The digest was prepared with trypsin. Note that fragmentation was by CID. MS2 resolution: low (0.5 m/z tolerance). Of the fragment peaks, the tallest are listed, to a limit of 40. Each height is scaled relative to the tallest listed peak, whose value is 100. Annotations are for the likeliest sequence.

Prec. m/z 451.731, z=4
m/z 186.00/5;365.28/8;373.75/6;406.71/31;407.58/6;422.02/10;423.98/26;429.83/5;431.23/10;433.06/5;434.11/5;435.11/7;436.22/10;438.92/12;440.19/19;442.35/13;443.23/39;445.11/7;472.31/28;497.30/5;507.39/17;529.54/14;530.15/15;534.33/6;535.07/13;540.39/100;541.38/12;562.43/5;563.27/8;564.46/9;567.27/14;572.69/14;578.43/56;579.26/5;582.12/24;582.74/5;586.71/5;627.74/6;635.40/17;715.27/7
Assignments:
| m/z | ion |
|---|---|
| 567.27 | y5 |
| 406.71 | y7++ +MN |
| 472.31 | y8++ +M |
| 530.15 | y9++ +D |
| 586.71 | y10++ +N |
| 635.40 | y11++ +P |
| 423.98 | y11+++ |
| 507.39 | y13+++ +HI |
| 540.39 | y14+++ +V |
| 578.43 | y15+++ +N |
| 186.00 | b2 +AN |
| 422.02 | b4 +VH |
| 535.07 | b5 +I |
| 373.75 | b7++ +PN |
| 431.23 | b8++ +D |
Matches:
1) ANVHIPNDMMNHVLAK [almost certain]
Modifications: none
Theoretical neutral mass: 1802.8920 Da
Cleavages seen: 10 of 15
Neutral mass: 1802.895 Da